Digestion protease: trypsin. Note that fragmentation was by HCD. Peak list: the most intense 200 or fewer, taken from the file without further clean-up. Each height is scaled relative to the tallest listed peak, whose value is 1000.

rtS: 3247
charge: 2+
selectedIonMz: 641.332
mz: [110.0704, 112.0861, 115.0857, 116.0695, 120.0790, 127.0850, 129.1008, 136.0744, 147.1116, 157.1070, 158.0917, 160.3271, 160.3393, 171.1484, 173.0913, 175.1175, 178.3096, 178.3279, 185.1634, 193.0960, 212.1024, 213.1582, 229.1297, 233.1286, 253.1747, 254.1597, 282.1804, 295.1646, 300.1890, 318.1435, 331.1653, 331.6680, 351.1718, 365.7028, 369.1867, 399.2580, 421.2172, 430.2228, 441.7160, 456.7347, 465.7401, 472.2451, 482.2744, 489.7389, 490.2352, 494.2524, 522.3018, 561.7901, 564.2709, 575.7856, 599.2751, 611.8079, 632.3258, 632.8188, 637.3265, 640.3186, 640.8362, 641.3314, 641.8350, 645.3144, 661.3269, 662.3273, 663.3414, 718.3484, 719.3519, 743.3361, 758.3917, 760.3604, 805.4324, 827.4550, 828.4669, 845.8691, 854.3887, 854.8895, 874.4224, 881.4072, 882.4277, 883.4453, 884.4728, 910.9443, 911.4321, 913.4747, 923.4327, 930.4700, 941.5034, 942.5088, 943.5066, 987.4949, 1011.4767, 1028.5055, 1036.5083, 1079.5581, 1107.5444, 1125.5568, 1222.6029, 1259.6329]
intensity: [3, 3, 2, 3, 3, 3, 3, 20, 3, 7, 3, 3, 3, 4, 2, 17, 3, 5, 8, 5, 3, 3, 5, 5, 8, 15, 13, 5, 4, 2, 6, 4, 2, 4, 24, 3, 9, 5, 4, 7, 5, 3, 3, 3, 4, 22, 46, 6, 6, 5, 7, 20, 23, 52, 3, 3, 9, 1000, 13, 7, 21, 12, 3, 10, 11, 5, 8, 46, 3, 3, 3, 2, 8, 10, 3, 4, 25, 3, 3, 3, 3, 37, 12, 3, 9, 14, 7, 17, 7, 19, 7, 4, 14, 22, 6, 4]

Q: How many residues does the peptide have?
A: A total of 10 residues.

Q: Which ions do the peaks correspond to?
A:
ion	m/z
y1 +R	175.1175
y4 +YLA	522.3018
y5 +D	637.3265
y7 +IY	913.4747
y8 +D	1028.5055
y9 +P	1125.5568
b2 +RP	254.1597
b3 +D	369.1867
b4 +I	482.2744
b6 +YD	760.3604
b7 +Y	923.4327
b8 +L	1036.5083
b9 +A	1107.5444
y1-H2O	157.1070
y1-NH3	158.0917
y2-NH3	229.1297
y8-NH3	1011.4767
b3-H2O	351.1718
b6-NH3	743.3361
p-H2O++	632.3258
p-NH3++	632.8188
p++	641.3314
R-NH3 immonium	112.0861
Y immonium	136.0744
p++ M+1	641.8350

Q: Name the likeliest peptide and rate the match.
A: RPDIYDYLAR
Probability: 0.99

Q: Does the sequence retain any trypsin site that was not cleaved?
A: It has none.

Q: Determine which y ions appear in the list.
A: y1, y4, y5, y7, y8 and y9.

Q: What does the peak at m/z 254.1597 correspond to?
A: The ion observed at m/z 254.1597 is b2. It represents the first 2 residues (RP), charge 1+.

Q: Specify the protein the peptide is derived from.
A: DNA helicase (Rt10032_c24g6683, A0A511KRZ8, Rhodotorula toruloides), residues 1148 to 1157; it is shared, with other genes numbering 3.